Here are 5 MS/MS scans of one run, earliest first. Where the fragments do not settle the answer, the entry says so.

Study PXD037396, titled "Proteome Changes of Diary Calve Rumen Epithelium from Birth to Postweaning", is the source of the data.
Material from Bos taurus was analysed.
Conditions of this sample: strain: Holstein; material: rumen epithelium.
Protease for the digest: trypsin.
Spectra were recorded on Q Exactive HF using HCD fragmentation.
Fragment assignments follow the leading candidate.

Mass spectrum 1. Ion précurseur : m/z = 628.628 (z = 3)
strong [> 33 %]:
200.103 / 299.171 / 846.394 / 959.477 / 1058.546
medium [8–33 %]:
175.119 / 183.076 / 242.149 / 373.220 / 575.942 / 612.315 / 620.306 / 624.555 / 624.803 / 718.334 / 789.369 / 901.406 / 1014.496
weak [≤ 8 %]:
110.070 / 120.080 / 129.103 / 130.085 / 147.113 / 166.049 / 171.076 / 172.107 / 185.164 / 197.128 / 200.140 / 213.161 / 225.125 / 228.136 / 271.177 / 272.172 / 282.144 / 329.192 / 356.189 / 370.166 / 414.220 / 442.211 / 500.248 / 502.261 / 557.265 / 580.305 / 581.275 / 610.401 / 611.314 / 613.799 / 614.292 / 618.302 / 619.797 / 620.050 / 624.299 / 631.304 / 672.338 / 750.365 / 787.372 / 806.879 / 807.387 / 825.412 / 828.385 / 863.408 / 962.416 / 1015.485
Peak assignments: nothing assigned
Assignment: no peptide assigned
A peptide near this m/z would explain some peaks: AQVLGASEEPTR (2+), giving y1 175.119, b2 200.103, b3 299.171, y3 373.220, y4 502.261, y5 631.304, y6 718.334, y7 789.369, y8 846.394, y9 959.477, y10 1058.546

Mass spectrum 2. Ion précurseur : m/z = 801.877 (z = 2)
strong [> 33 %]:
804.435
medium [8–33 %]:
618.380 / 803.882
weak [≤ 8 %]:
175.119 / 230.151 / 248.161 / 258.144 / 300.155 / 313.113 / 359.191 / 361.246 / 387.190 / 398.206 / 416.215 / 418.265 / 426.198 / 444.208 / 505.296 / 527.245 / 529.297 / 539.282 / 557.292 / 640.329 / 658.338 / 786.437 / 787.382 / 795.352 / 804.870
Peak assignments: nothing assigned
Assignment: not identified

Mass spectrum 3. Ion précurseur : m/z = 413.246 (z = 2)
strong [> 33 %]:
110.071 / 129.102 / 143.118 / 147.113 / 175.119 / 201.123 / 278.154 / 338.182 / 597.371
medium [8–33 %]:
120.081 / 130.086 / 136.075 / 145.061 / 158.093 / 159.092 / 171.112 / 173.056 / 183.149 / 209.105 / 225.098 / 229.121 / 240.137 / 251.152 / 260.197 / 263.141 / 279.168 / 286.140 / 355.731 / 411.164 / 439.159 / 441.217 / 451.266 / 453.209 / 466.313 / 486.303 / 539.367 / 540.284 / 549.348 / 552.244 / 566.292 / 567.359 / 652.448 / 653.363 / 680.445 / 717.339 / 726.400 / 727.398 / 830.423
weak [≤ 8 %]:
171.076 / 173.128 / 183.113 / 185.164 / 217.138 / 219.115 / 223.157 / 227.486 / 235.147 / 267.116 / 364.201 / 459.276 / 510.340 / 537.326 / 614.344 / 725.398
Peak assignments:
110.071  immonium H
129.102  y1-H2O
130.086  y1-NH3
147.113  y1
201.123  a2
229.121  b2
260.197  y2
338.182  internal LSH
355.731  y6++
451.266  internal LSHI
453.209  b4
510.340  y4
566.292  b5
597.371  y5
Assignment: DLSHILK
Conf.: 90%

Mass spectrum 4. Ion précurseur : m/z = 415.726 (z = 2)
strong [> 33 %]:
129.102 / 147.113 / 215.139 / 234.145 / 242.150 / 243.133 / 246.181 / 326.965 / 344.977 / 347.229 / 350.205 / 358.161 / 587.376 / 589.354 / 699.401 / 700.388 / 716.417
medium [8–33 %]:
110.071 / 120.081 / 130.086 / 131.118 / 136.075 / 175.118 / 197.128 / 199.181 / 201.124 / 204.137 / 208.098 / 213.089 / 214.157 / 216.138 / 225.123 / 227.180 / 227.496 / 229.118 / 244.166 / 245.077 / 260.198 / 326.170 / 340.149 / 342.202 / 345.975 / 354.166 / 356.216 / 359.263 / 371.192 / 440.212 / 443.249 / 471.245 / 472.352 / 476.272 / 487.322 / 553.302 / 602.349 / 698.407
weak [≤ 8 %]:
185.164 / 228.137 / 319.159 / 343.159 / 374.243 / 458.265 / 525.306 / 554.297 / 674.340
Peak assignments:
129.102  y1-H2O
130.086  y1-NH3
147.113  y1
244.166  y4++
260.198  y2
350.205  y6++
374.243  y3
487.322  y4
602.349  y5
699.401  y6
Assignment: MPDINIK
Conf.: 90%

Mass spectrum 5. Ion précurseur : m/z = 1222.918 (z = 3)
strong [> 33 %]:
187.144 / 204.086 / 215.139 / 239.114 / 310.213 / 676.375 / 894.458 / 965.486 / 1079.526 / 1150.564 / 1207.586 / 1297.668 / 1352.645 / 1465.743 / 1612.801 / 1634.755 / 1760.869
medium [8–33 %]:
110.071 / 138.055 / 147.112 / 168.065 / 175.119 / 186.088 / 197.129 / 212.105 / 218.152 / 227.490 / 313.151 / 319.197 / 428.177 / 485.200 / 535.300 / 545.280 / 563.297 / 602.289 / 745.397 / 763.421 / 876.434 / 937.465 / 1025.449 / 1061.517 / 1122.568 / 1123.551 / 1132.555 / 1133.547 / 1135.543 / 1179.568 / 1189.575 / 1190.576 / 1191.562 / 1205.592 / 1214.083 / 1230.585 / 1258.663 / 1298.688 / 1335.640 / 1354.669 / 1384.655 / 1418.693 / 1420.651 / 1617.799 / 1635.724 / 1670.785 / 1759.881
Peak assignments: nothing assigned
Assignment: unidentified